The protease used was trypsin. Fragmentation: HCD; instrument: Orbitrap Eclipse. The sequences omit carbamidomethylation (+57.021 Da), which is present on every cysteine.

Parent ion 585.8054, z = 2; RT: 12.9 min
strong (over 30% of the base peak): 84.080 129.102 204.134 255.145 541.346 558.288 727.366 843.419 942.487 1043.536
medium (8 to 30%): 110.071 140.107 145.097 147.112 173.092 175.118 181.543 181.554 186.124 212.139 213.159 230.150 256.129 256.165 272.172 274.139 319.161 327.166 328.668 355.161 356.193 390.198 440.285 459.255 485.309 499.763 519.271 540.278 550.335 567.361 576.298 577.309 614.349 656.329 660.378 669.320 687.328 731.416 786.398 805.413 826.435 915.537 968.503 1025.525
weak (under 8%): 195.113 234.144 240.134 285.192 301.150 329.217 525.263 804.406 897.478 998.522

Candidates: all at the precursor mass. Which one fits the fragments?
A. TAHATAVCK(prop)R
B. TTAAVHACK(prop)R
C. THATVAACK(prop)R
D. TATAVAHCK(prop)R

D

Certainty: 0.90
Identified fragments: y1 at 175.118, y3 at 519.271, y4 at 656.329, y5 at 727.366, y6 at 826.435, y7 at 897.478, y8 at 998.522, y8(2+) at 499.763, b2 at 173.092, b3 at 274.139, b3-18 at 256.129, b4-18 at 327.166, a2 at 145.097, imm H at 110.071